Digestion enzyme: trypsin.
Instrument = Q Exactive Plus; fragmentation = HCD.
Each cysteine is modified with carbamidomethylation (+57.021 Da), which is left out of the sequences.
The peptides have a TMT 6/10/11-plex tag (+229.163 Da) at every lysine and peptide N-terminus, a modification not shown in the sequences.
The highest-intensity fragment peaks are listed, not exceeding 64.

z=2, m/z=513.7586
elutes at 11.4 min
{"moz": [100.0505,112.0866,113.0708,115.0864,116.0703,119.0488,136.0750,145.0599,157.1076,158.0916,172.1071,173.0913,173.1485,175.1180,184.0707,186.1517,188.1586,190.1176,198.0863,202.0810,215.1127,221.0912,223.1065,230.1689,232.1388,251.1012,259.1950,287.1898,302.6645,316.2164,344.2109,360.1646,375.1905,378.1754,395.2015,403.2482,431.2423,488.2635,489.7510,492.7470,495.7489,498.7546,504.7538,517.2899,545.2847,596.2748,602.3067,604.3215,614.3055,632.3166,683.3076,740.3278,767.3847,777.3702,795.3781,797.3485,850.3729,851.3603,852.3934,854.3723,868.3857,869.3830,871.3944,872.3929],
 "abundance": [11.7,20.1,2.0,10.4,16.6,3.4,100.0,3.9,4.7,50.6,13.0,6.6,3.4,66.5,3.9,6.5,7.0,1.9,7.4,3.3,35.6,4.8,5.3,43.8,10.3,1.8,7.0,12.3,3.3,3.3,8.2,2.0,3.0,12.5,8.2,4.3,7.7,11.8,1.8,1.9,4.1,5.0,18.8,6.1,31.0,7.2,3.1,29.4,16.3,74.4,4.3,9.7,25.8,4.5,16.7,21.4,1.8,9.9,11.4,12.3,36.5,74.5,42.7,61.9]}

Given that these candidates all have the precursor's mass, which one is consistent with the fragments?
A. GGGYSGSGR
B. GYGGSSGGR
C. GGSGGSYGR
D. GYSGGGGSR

C; GGSGGSYGR. Per candidate, the matched b and y ions number 8 for A, 6 for B, 14 for C and 4 for D.

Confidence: secure, 99%
Fragment assignments: 175.1180 y1, 232.1388 y2, 395.2015 y3, 596.2748 y6, 683.3076 y7, 740.3278 y8, 287.1898 b1, 344.2109 b2, 431.2423 b3, 488.2635 b4, 545.2847 b5, 632.3166 b6, 795.3781 b7, 852.3934 b8, 157.1076 y1-18, 158.0916 y1-17, 215.1127 y2-17, 378.1754 y3-17, 614.3055 b6-18, 777.3702 b7-18, 259.1950 a1, 316.2164 a2, 403.2482 a3, 517.2899 a5, 604.3215 a6, 767.3847 a7, 504.7538 parent-18(2+), 145.0599 internal GS, 184.0707 internal GSG-18, 202.0810 internal GSG, 221.0912 internal YG, 223.1065 internal SY-28, 251.1012 internal SY, 112.0866 imm(R-17), 136.0750 imm(Y), 230.1689 cleaved tag